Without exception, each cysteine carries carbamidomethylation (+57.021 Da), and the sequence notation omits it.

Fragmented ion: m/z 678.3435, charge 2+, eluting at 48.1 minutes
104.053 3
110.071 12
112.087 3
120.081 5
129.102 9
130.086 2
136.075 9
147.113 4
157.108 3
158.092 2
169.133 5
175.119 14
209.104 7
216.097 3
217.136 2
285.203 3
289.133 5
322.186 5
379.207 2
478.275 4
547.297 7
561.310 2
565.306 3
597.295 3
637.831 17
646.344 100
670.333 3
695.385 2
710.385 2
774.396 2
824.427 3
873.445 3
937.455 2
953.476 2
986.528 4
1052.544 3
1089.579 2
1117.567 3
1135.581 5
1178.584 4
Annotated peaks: 104.053 [immonium M], 112.087 [immonium R-NH3], 136.075 [immonium Y], 157.108 [y1-H2O], 158.092 [y1-NH3], 175.119 [y1], 289.133 [y2-NH3], 597.295 [b5-CH4SO], 646.344 [precursor-CH4SO^2], 695.385 [y5], 710.385 [b6-CH4SO], 774.396 [b6], 824.427 [y6], 873.445 [b7-CH4SO], 937.455 [b7], 953.476 [y7], 986.528 [b8-CH4SO], 1052.544 [y8], 1117.567 [b9-CH4SO], 1135.581 [y9-CH4SO]
Proposed peptide: RM(+15.99)VEEIYLMR (near certain)
Mods: oxidation on M2
Molecular formula: C58H98N16O17S2
Calculated monoisotopic mass: 1354.6737 Da
Precursor mass error: -0.9 ppm
Matched intensity: 63%
Protein match: Fibrinogen C-terminal domain-containing protein (DPMN_008971, A0A9D4RXT6)
Residues: 4-13
Organism: Dreissena polymorpha

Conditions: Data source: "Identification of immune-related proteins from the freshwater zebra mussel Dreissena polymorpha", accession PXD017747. The sample comes from Dreissena polymorpha. Enzyme: trypsin. Source instrument: Q Exactive HF.